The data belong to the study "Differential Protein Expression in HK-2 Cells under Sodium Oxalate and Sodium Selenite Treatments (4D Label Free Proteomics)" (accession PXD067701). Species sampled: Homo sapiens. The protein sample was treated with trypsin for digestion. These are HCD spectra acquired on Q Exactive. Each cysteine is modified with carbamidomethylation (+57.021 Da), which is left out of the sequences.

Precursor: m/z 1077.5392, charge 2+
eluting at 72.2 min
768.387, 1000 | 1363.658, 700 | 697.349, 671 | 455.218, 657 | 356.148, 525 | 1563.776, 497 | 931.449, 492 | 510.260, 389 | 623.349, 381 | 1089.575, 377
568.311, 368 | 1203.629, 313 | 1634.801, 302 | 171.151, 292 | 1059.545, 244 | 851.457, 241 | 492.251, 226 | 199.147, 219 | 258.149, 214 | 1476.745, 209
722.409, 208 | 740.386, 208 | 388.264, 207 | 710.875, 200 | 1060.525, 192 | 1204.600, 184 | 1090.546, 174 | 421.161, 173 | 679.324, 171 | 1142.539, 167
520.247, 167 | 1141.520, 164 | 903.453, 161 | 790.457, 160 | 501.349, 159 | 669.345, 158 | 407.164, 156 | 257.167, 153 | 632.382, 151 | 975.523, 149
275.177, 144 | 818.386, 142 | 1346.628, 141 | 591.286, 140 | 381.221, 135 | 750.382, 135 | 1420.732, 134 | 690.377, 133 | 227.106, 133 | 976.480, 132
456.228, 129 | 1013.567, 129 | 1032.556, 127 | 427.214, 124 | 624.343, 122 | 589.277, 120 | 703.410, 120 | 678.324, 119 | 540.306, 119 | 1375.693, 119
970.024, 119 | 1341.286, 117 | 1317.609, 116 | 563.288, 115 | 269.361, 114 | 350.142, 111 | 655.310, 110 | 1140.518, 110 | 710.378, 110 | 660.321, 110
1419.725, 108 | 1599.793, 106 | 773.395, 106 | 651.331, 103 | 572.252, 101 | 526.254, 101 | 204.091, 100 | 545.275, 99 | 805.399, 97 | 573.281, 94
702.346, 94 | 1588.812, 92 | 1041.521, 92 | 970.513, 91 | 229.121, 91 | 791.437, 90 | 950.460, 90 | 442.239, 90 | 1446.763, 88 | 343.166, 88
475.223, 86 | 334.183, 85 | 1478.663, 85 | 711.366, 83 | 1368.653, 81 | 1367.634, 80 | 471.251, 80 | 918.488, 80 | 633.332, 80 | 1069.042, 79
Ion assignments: 258.149 [y2-NH3]; 275.177 [y2]; 350.142 [b3]; 388.264 [y3]; 407.164 [b4]; 492.251 [a5]; 501.349 [y4]; 520.247 [b5]; 563.288 [a6]; 573.281 [b6-H2O]; 591.286 [b6]; 632.382 [y5]; 678.324 [b7]; 703.410 [y6]; 773.395 [b8-H2O]; 790.457 [y7]; 975.523 [y10]; 1032.556 [y11]; 1089.575 [y12]; 1203.629 [y13]; 1346.628 [y14-NH3]; 1363.658 [y14]; 1476.745 [y15]; 1563.776 [y16]; 1634.801 [y17]
Top candidate: GEYGLASICNGGGGASAMLIQK (high)
Mods: only the fixed ones | Error: +18.2 ppm | Share of listed intensity explained: 29% | Cleavages seen: 16 of 21 | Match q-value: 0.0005 | Species: Homo sapiens | Cleavage: one end was not made by the enzyme